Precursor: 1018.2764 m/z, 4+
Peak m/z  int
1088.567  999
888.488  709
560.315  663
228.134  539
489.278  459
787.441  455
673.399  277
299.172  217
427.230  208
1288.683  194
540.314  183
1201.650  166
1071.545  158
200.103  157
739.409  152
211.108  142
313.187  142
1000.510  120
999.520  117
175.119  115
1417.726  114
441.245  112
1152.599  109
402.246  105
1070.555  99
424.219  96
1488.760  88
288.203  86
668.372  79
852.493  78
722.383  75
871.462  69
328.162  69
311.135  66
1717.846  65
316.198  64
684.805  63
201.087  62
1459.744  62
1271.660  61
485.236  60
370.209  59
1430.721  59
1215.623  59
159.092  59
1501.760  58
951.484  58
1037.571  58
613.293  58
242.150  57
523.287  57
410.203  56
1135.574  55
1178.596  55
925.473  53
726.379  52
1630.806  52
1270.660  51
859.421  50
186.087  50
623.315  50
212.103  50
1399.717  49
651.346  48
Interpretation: VQAQLQALNADPNYQKLKNSEDIAESLAETNLASNIR, probability 0.99
Mods: none | Molecular formula: C173H285N51O62 | Theoretical neutral mass: 4069.0716 Da | Precursor mass error: +1.2 ppm | Intensity explained: 88% | Backbone bonds with an ion: 22 of 36 | Taxon: Drosophila melanogaster
Assigned peaks: y10 1088.567, y8 888.488, y5 560.315, b2 228.134, y4 489.278, y7 787.441, y6 673.399, b3 299.172, b4 427.230, y12 1288.683, b5 540.314, y11 1201.650, y10-NH3 1071.545, QA internal 200.103, b7 739.409, b2-NH3 211.108, AQL internal 313.187, y9-NH3 1000.510, y9-H2O 999.520, y1 175.119, y13 1417.726, QAQL internal 441.245, b11 1152.599, y3 402.246, y10-H2O 1070.555, y14 1488.760, y2 288.203, b6 668.372, b8 852.493, b7-NH3 722.383, y8-NH3 871.462, QAQ internal 328.162, AE internal 201.087, y26++ 1459.744, y12-NH3 1271.660, QLQ internal 370.209, b10 1037.571, QL internal 242.150, b5-NH3 523.287, b4-NH3 410.203, b11-NH3 1135.574, NA internal 186.087, PN internal 212.103, y13-H2O 1399.717, b6-NH3 651.346

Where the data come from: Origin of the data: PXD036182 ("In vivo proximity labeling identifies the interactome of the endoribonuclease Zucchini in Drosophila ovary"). The sample originates from Drosophila melanogaster. Recorded for this sample: material: ovary; extract: streptavidin-enriched biotinylated peptides. Cleaved with trypsin. Precursors were fragmented using HCD; instrument: Orbitrap Eclipse.